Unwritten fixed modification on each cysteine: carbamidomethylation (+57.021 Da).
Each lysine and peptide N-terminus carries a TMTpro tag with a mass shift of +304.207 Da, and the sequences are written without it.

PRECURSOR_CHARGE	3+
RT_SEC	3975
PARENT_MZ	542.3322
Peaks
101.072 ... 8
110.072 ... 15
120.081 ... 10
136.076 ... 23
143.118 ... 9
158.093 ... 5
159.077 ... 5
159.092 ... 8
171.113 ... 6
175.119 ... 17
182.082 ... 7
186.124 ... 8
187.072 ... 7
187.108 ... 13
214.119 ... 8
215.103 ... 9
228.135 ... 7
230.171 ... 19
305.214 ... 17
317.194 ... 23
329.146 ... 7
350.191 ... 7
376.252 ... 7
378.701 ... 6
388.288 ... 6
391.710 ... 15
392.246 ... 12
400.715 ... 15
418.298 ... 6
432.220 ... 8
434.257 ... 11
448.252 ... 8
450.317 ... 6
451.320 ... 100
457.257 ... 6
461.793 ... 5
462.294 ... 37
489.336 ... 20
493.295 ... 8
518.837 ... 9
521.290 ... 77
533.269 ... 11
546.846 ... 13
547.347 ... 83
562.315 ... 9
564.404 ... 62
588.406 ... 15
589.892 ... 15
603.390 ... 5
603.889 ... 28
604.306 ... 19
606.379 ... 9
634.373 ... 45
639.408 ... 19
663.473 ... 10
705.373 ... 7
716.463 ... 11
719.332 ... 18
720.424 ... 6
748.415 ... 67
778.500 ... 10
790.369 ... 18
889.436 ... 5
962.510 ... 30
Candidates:
  SEINVDVLK 99%
Bond coverage: 8 of 8; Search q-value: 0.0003; Residues whose order the peaks leave open: none
Fragment ions: 451.320 is y1, 564.404 is y2, 663.473 is y3, 778.500 is y4, 392.246 is b1, 521.290 is b2, 634.373 is b3, 748.415 is b4, 962.510 is b6, 493.295 is a2, 606.379 is a3, 720.424 is a4, 329.146 is NVD internal, 305.214 is cleaved tag
Further peaks fit a co-eluting peptide: KADIGIAVADATDAAR (4+, m/z 542.32): 175.119 is y1, 317.194 is y3, 432.220 is y4, 533.269 is y5, 604.306 is y6, 719.332 is y7, 790.369 is y8, 889.436 is y9

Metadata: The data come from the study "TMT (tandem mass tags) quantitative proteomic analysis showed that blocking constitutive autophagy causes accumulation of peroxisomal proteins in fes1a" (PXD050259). The analysed material came from Arabidopsis thaliana. Proteins were digested with trypsin. Instrument: Q Exactive HF, HCD.